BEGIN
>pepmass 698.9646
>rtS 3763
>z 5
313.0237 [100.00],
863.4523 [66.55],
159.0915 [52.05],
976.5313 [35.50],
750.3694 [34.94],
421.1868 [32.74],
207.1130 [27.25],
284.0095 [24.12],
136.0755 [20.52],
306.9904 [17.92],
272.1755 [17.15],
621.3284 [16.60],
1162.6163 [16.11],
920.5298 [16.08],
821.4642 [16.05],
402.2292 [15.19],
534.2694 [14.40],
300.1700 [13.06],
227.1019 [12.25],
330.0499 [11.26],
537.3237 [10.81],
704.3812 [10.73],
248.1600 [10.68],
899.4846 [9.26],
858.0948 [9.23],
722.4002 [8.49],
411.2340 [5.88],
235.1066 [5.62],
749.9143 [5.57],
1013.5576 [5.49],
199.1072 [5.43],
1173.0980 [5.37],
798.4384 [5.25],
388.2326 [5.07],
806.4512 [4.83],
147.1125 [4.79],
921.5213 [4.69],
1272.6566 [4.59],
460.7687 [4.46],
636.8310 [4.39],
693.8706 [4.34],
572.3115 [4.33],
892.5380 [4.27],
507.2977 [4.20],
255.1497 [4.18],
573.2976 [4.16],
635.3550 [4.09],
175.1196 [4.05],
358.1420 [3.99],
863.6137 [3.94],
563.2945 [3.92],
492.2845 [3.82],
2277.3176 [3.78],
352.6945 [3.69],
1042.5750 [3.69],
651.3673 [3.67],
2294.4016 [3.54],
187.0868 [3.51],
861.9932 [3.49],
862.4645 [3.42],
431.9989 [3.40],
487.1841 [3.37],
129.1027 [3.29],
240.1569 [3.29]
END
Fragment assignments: 175.12 = y1; 537.32 = y4; 651.37 = y5; 798.44 = y6; 899.48 = y7; 572.31 = y9++; 1272.66 = y10; 636.83 = y10++; 749.91 = y12++; 806.45 = y13++; 507.30 = b5; 635.36 = b6; 722.40 = b7; 821.46 = b8; 411.23 = b8++; 920.53 = b9; 460.77 = b9++; 563.29 = y9-H2O++; 704.38 = b7-H2O; 352.69 = b7-H2O++; 402.23 = b8-H2O++; 892.54 = a9
Proposed peptides:
1) GPRPVQSVVPEMEESGAQLLLEMLTFNPHKR selected as M+1	strong
Mods: none
Elemental formula: C153H249N43O46S2
Theoretical neutral mass: 3488.7908 Da
Explained intensity: 20%
Source protein: Cyclin-dependent kinase 4 (CDK4, P11802)
Position in protein: 253-283
Observed mass: 3489.787 Da (M+1 peak)
Order taken from the database: G1-V5, P10-Q18, M23-L24, P28-K30

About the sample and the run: Sampled organism(s): Homo sapiens. The protease used was trypsin. Fragmentation mode: HCD.